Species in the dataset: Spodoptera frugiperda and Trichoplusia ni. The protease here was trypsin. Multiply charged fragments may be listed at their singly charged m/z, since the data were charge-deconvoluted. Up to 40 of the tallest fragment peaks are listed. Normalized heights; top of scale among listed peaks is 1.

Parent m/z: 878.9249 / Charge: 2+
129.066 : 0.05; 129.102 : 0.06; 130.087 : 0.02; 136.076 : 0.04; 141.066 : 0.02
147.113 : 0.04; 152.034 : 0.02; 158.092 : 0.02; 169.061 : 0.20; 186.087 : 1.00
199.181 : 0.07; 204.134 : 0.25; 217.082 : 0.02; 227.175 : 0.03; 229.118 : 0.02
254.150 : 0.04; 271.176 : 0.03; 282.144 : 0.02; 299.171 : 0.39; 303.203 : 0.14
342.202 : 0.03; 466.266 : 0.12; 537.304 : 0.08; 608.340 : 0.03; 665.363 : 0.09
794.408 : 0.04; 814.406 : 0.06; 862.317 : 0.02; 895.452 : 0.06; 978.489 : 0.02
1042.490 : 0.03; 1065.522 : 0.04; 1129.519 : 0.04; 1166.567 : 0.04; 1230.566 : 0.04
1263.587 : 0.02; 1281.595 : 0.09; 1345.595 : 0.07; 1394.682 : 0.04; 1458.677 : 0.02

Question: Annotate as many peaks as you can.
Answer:
147.113	y1
204.134	y2
303.203	y3
466.266	y4
537.304	y5
608.340	y6
665.363	y7
794.408	y8
895.452	y9
1042.490	y10
1129.519	y11
1230.566	y12
1345.595	y13
1458.677	y14
186.087	b2
299.171	b3
129.102	y1-H2O
130.087	y1-NH3
978.489	y10-CH4SO
1065.522	y11-CH4SO
1166.567	y12-CH4SO
1281.595	y13-CH4SO
1394.682	y14-CH4SO
169.061	b2-NH3
282.144	b3-NH3
158.092	a2
271.176	a3
129.066	internal-GA
199.181	internal-II-CO
217.082	internal-DT
227.175	internal-II
229.118	internal-ID
342.202	internal-IID
136.076	imm Y

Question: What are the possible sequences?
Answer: GQIIDTSM(ox)TEGAAYVGK [near certain]

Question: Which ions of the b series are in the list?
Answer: b2 and b3.

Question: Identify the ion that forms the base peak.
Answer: m/z 186.087: b2, the first 2 residues (GQ), charge 1+.

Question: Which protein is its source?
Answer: Alpha-methylacyl-CoA racemase isoform X1 (LOC118273170, A0A9R0DA64, Spodoptera frugiperda), residues 184 to 200 (not unique: other genes encoding it, 1).